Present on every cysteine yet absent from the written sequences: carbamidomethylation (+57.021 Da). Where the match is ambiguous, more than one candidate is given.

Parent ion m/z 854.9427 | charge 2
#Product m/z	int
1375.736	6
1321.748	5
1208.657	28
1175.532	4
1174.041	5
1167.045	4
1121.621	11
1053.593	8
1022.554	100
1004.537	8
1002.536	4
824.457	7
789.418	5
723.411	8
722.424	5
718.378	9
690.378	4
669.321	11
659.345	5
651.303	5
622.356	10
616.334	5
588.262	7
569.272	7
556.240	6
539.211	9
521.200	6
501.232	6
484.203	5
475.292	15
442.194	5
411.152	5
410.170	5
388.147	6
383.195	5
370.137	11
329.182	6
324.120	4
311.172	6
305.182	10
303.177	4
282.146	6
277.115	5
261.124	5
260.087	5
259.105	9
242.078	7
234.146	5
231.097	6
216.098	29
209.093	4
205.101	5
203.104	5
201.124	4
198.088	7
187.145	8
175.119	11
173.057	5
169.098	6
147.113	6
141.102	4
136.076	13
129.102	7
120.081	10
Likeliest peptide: GDSQLSVPTTTFGIASK
Match confidence: 0.99
Alternative assignments: none in contention
Modifications: none
Elemental formula: C74H121N19O27
Calculated monoisotopic mass: 1707.8679 Da
Intensity explained: 63%
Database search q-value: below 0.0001
Order not fixed by the main ion series: G1-D2, P8-T9, G13-I14
Identified fragments: y1 at 147.11, y2 at 234.15, y3 at 305.18, y5 at 475.29, y6 at 622.36, y7 at 723.41, y8 at 824.46, y10 at 1022.55, y11 at 1121.62, y12 at 1208.66, y13 at 1321.75, b2 at 173.06, b3 at 260.09, b4 at 388.15, b5 at 501.23, b6 at 588.26, y1-H2O at 129.10, y10-H2O at 1004.54, b3-H2O at 242.08, b4-H2O at 370.14, b5-NH3 at 484.20, b7-H2O at 669.32, int. SQ-H2O at 198.09, int. LS at 201.12, int. TT at 203.10, int. SQ at 216.10, int. SQL-H2O at 311.17, int. SQL at 329.18, F immonium at 120.08

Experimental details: The protease used was trypsin. The data were collected using HCD fragmentation.